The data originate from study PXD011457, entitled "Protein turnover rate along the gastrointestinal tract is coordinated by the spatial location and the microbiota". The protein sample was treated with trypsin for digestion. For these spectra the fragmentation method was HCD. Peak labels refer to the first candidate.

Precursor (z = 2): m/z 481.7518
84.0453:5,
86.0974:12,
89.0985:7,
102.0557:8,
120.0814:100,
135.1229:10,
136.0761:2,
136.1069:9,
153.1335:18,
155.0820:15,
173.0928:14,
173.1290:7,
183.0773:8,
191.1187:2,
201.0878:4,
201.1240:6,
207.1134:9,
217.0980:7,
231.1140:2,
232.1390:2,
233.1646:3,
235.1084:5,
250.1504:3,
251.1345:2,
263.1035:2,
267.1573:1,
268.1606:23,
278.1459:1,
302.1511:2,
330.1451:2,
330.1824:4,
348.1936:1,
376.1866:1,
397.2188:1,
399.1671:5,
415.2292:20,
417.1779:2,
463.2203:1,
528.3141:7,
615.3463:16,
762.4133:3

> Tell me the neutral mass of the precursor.
With 1.00728 as the proton mass, (m/z − 1.00728) × 2 = 961.489 Da.

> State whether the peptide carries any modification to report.
Yes. The peptide carries the following: a heavy SILAC label on K8.

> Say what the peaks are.
153.1335  y1
268.1606  y2
415.2292  y3
528.3141  y4
615.3463  y5
762.4133  y6
201.0878  b2
135.1229  y1-H2O
136.1069  y1-NH3
250.1504  y2-H2O
251.1345  y2-NH3
397.2188  y3-H2O
183.0773  b2-H2O
330.1451  b3-H2O
417.1779  b4-H2O
102.0557  a1
173.0928  a2
173.1290  SL-CO internal
201.1240  SL internal
207.1134  FS-CO internal
217.0980  FS-H2O internal
235.1084  FS internal
263.1035  FD internal
330.1824  FSL-H2O internal
348.1936  FSL internal
376.1866  LFD internal
463.2203  SLFD internal
84.0453  E-H2O immonium
86.0974  L/I immonium
120.0814  F immonium

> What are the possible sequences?
EAFSLFDK(+6)
Conf.: confident, 99%

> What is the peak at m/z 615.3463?
The signal at m/z 615.3463 corresponds to y5, namely the last 5 residues (SLFDK), charge 1+.